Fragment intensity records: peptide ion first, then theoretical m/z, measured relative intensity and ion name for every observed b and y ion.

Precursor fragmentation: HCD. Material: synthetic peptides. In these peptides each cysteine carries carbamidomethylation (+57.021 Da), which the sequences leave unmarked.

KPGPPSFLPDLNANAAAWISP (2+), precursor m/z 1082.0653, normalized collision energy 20
981.018 (9999) = b19^2;
924.476 (9477) = b18^2;
1024.534 (7792) = b20^2;
831.436 (6308) = b17^2;
824.466 (2114) = b8;
795.917 (2082) = b16^2;
502.266 (2008) = y4;
1661.865 (1608) = b17;
203.103 (1390) = y2;
760.399 (1224) = b15^2;
226.155 (977) = b2;
1590.828 (954) = b16;
1519.790 (677) = b15;
573.303 (596) = y5;
1334.710 (477) = b13;
116.071 (468) = y1;
1339.664 (432) = y13;
316.187 (431) = y3;
1149.630 (420) = b11;
711.382 (405) = b7;
1036.546 (395) = b10;
1263.673 (392) = b12;
1448.753 (347) = b14;
724.880 (250) = b14^2;
644.340 (225) = y6;
829.420 (204) = y8;
900.457 (202) = y9;
1847.944 (159) = b18;
667.859 (155) = b13^2;
715.377 (154) = y7;
1937.976 (149) = y19;
1961.028 (149) = b19;
564.314 (136) = b6;
1014.500 (111) = y10;
283.176 (95) = b3

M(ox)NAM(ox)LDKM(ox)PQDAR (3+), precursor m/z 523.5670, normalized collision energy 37
586.294 (9999) = y5;
246.156 (7729) = y2;
293.651 (1659) = y5^2;
262.086 (1589) = b2;
333.123 (1277) = b3;
361.183 (1020) = y3;
489.242 (989) = y4;
733.330 (979) = y6;
175.119 (840) = y1;
545.271 (569) = y9^2;
431.216 (518) = y7^2;
488.729 (460) = y8^2;
480.158 (388) = b4;
861.425 (333) = y7;
976.452 (297) = y8;
618.789 (279) = y10^2;
654.308 (277) = y11^2;
367.169 (162) = y6^2;
1089.536 (158) = y9;
708.269 (138) = b6;
593.242 (123) = b5;
836.364 (94) = b7;
711.329 (59) = y12^2;
181.095 (54) = y3^2

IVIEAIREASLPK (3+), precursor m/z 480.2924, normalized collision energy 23
613.859 (9999) = y11^2;
213.160 (1865) = b2;
663.393 (1289) = y12^2;
557.317 (1032) = y10^2;
492.795 (353) = y9^2;
244.166 (254) = y2;
457.277 (93) = y8^2;
326.244 (87) = b3;
147.113 (42) = y1;
400.735 (41) = y7^2;
515.319 (29) = y5;
444.282 (22) = y4

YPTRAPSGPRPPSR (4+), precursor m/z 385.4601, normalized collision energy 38
456.257 (9999) = y4;
459.257 (9076) = y13^3;
175.119 (5859) = y1;
426.906 (5580) = y12^3;
427.236 (4660) = y8^2;
511.281 (3945) = y10^2;
475.762 (3305) = y9^2;
359.204 (2448) = y3;
355.209 (2116) = y6^2;
228.632 (1337) = y4^2;
393.223 (1267) = y11^3;
383.720 (853) = y7^2;
262.151 (501) = y2;
341.189 (263) = y10^3;
518.272 (210) = b4;
766.432 (193) = y7;
950.517 (161) = y9;
317.510 (137) = y9^3;
589.331 (119) = y11^2

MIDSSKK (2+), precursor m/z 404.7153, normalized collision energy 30
564.299 (9999) = y5;
677.383 (4980) = y6;
449.272 (2363) = y4;
147.113 (1651) = y1;
245.132 (1003) = b2;
275.208 (795) = y2;
362.240 (465) = y3;
339.195 (384) = y6^2;
360.159 (203) = b3;
662.318 (181) = b6;
282.653 (48) = y5^2

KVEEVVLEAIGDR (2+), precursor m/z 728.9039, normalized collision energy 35
872.484 (9999) = y8;
1229.637 (9877) = y11;
773.415 (7813) = y7;
175.119 (6611) = y1;
531.289 (5465) = y5;
971.552 (5435) = y9;
1100.595 (4394) = y10;
660.331 (4246) = y6;
1328.706 (3194) = y12;
228.171 (2132) = b2;
585.324 (2001) = b5;
347.167 (1860) = y3;
357.213 (1477) = b3;
460.251 (1449) = y4;
486.256 (1180) = b4;
684.393 (993) = b6;
797.477 (470) = b7;
290.146 (334) = y2;
997.556 (296) = b9;
926.519 (267) = b8;
1110.641 (104) = b10;
1282.689 (63) = b12

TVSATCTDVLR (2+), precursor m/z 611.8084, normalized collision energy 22
1022.494 (9999) = y9;
201.123 (5502) = b2;
511.750 (2627) = y9^2;
864.424 (2397) = y7;
763.377 (1709) = y6;
935.461 (1399) = y8;
288.155 (912) = b3;
432.716 (909) = y7^2;
175.119 (408) = y1;
561.285 (369) = y10^2;
502.298 (346) = y4;
359.193 (332) = b4;
460.240 (330) = b5;
288.203 (326) = y2;
387.271 (198) = y3;
468.234 (94) = y8^2;
836.345 (93) = b8;
382.192 (59) = y6^2;
1048.498 (59) = b10;
620.271 (57) = b6

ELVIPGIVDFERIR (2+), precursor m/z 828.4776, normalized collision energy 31
601.338 (9999) = y10^2;
1201.669 (7109) = y10;
342.202 (7094) = b3;
243.134 (6376) = b2;
720.415 (2903) = y5;
657.880 (2507) = y11^2;
763.956 (1809) = y13^2;
175.119 (1183) = y1;
707.414 (1083) = y12^2;
444.304 (929) = y3;
455.286 (520) = b4;
524.301 (513) = y8^2;
1314.753 (478) = y11;
1104.616 (475) = y9;
934.510 (462) = y7;
835.442 (429) = y6;
288.203 (300) = y2;
1481.836 (235) = b13;
609.361 (230) = b6;
1368.752 (186) = b12;
1413.821 (166) = y12;
936.540 (164) = b9;
722.445 (75) = b7;
1047.595 (70) = y8;
467.759 (69) = y7^2;
573.347 (67) = y4;
552.339 (66) = b5;
552.812 (51) = y9^2

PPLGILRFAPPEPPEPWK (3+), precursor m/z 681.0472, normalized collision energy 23
806.448 (9999) = b15^2;
644.874 (7770) = b12^2;
430.245 (5911) = y3;
538.774 (5609) = y9^2;
972.541 (4804) = y17^2;
753.393 (4200) = y6;
483.300 (3351) = b9^2;
924.014 (2524) = y16^2;
948.014 (2479) = b17^2;
867.472 (2060) = y15^2;
147.113 (1685) = y1;
965.593 (1643) = b9;
531.827 (1579) = b10^2;
1076.541 (1531) = y9;
979.488 (1471) = y8;
195.113 (962) = b2;
377.200 (926) = y6^2;
693.401 (858) = b13^2;
782.420 (775) = y13^2;
333.192 (651) = y2;
374.247 (606) = b7^2;
308.197 (593) = b3;
656.340 (519) = y5;
478.302 (458) = b5;
1288.741 (451) = b12;
854.975 (401) = b16^2;
838.962 (377) = y14^2

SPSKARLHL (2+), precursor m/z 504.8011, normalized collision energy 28
439.254 (9999) = b8^2;
461.285 (7128) = y8^2;
824.510 (6308) = y7;
412.759 (4746) = y7^2;
609.383 (4248) = y5;
737.478 (2780) = y6;
185.092 (2580) = b2;
269.161 (1400) = y2;
740.441 (915) = b7;
272.124 (821) = b3;
369.243 (718) = y6^2;
538.346 (704) = y4;
400.219 (702) = b4;
627.357 (552) = b6;
471.256 (422) = b5;
382.245 (374) = y3

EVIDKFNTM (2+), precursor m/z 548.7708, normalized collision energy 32
755.339 (9999) = y6;
868.423 (9286) = y7;
229.118 (8759) = b2;
150.058 (8720) = y1;
251.106 (5112) = y2;
640.312 (3469) = y5;
512.217 (655) = y4;
846.436 (626) = b7